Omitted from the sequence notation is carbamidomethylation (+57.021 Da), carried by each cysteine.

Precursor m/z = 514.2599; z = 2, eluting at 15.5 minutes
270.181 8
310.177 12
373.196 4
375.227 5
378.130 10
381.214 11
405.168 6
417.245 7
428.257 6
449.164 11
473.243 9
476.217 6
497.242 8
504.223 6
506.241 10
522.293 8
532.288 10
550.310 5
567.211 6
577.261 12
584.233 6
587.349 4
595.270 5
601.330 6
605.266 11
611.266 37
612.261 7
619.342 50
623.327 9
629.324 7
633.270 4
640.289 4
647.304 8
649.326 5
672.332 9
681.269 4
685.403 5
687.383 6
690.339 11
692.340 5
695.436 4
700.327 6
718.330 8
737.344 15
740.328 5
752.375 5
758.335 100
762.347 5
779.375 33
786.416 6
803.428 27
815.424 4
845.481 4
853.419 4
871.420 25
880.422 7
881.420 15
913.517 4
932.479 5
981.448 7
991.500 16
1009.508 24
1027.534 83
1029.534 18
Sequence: [Formyl]-KIFDDAYK [about even]; or K[Formyl]IFDDAYK [less likely]
Protein's organism: Mus musculus
Neutral mass: 1026.505 Da
Labelled peaks for the leading candidate:
270.181 8 b2
310.177 12 y2
373.196 4 unassigned
375.227 5 unassigned
378.130 10 FDD internal
381.214 11 y3
405.168 6 unassigned
417.245 7 b3
428.257 6 unassigned
449.164 11 FDDA internal
473.243 9 unassigned
476.217 6 unassigned
497.242 8 unassigned
504.223 6 unassigned
506.241 10 unassigned
522.293 8 unassigned
532.288 10 unassigned
550.310 5 unassigned
567.211 6 unassigned
577.261 12 unassigned
584.233 6 unassigned
587.349 4 unassigned
595.270 5 unassigned
601.330 6 unassigned
605.266 11 unassigned
611.266 37 y5
612.261 7 unassigned
619.342 50 unassigned
623.327 9 unassigned
629.324 7 unassigned
633.270 4 unassigned
640.289 4 unassigned
647.304 8 b5
649.326 5 unassigned
672.332 9 unassigned
681.269 4 unassigned
685.403 5 unassigned
687.383 6 unassigned
690.339 11 unassigned
692.340 5 unassigned
695.436 4 unassigned
700.327 6 b6-H2O
718.330 8 unassigned
737.344 15 unassigned
740.328 5 y6-H2O
752.375 5 unassigned
758.335 100 y6
762.347 5 unassigned
779.375 33 unassigned
786.416 6 unassigned
803.428 27 unassigned
815.424 4 unassigned
845.481 4 unassigned
853.419 4 y7-H2O
871.420 25 y7
880.422 7 unassigned
881.420 15 unassigned
913.517 4 unassigned
932.479 5 unassigned
981.448 7 unassigned
991.500 16 unassigned
1009.508 24 unassigned
1027.534 83 unassigned
1029.534 18 unassigned

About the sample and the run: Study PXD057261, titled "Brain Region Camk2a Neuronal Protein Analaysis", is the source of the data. The sample comes from Mus musculus. Sample details: extract: BONCAT-labelled protein enrichment (DBCO beads). Proteins were subjected to digestion with trypsin. Instrument of acquisition: timsTOF Pro.